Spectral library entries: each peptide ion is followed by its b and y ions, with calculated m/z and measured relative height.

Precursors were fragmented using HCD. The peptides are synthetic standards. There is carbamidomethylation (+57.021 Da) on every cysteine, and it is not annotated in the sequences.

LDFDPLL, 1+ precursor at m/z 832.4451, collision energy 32
(229.118 32) "b2"
(245.186 18) "y2"
(342.239 100) "y3"
(376.187 6) "b3"
(457.266 9) "y4"
(491.214 25) "b4"
(588.266 21) "b5"
(701.350 12) "b6"

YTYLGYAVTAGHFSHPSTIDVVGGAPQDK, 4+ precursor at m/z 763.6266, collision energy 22
(265.118 9) "b2"
(386.203 2) "y8 2+"
(428.182 3) "b3"
(487.251 2) "y4"
(541.266 2) "b4"
(615.310 3) "y6"
(672.331 12) "y7"
(692.359 1) "y14 2+"
(728.013 2) "b20 3+"
(761.036 2) "b21 3+"
(764.385 100) "y23 3+"
(771.400 4) "y8"
(794.058 2) "b22 3+"
(818.740 1) "y24 3+"
(837.747 11) "y25 3+"
(875.442 5) "y26 3+"
(929.796 12) "y27 3+"
(930.789 10) "b27 3+"
(963.479 2) "y28 3+"
(1091.516 2) "b20 2+"
(1141.050 4) "b21 2+"

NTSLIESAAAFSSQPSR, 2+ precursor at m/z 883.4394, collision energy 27
(175.119 4) "y1"
(216.098 38) "b2"
(262.151 2) "y2"
(303.130 11) "b3"
(359.204 45) "y3"
(416.214 27) "b4"
(487.262 11) "y4"
(529.298 15) "b5"
(574.294 16) "y5"
(658.341 6) "b6"
(661.326 41) "y6"
(745.373 4) "b7"
(808.395 50) "y7"
(816.410 5) "b8"
(879.432 55) "y8"
(887.447 8) "b9"
(950.469 71) "y9"
(958.484 7) "b10"
(1021.506 36) "y10"
(1105.552 3) "b11"
(1108.538 71) "y11"
(1192.584 2) "b12"
(1237.581 100) "y12"
(1350.665 57) "y13"
(1463.749 11) "y14"
(1550.781 10) "y15"

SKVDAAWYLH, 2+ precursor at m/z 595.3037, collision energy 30
(156.077 97) "y1"
(216.134 100) "b2"
(269.161 40) "y2"
(315.203 35) "b3"
(430.230 14) "b4"
(432.224 29) "y3"
(501.267 5) "b5"
(551.788 14) "y9 2+"
(572.304 19) "b6"
(689.341 15) "y5"
(758.383 8) "b7"
(760.378 18) "y6"
(875.405 42) "y7"
(921.446 6) "b8"
(974.473 47) "y8"
(1034.531 9) "b9"

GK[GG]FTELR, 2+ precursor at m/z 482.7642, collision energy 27
(175.119 6) "y1"
(288.203 13) "y2"
(300.167 19) "b2"
(417.246 8) "y3"
(447.235 7) "b3"
(454.253 25) "y6 2+"
(518.293 26) "y4"
(548.283 1) "b4"
(665.362 100) "y5"
(677.325 2) "b5"
(790.409 1) "b6"

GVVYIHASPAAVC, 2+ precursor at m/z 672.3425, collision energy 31
(157.097 2) "b2"
(179.048 100) "y1"
(256.166 5) "b3"
(278.117 35) "y2"
(349.154 3) "y3"
(419.229 5) "b4"
(498.269 3) "b10 2+"
(517.244 5) "y5"
(532.313 2) "b5"
(533.788 4) "b11 2+"
(669.372 8) "b6"
(740.409 17) "b7"
(812.372 2) "y8"
(827.441 24) "b8"
(925.456 2) "y9"
(995.531 12) "b10"
(1066.568 37) "b11"
(1088.519 2) "y10"
(1165.636 17) "b12"

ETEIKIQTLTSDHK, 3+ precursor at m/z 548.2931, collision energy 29
(147.113 15) "y1"
(231.098 12) "b2"
(284.172 42) "y2"
(294.143 11) "y5 2+"
(350.685 3) "y6 2+"
(401.209 4) "y7 2+"
(486.231 23) "y4"
(521.780 4) "y9 2+"
(585.828 32) "y10 2+"
(587.278 100) "y5"
(642.370 30) "y11 2+"
(700.362 39) "y6"
(706.891 35) "y12 2+"
(757.415 12) "y13 2+"
(801.410 28) "y7"
(929.469 14) "y8"
(1042.553 13) "y9"

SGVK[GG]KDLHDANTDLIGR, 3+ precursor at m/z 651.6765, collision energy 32
(145.061 7) "b2"
(175.119 13) "y1"
(232.140 9) "y2"
(244.129 8) "b3"
(345.224 7) "y3"
(458.309 40) "y4"
(486.267 8) "b4"
(490.270 23) "b8 2+"
(547.783 49) "b9 2+"
(556.278 40) "y10 2+"
(573.336 23) "y5"
(583.302 24) "b10 2+"
(612.820 30) "y11 2+"
(614.362 10) "b5"
(640.323 29) "b11 2+"
(670.334 9) "y12 2+"
(674.383 33) "y6"
(729.389 39) "b6"
(748.360 23) "b13 2+"
(788.426 50) "y7"
(804.902 7) "b14 2+"
(842.473 17) "b7"
(855.450 40) "y14 2+"
(859.463 68) "y8"
(904.984 7) "y15 2+"
(974.490 100) "y9"
(1094.559 5) "b9"
(1111.549 11) "y10"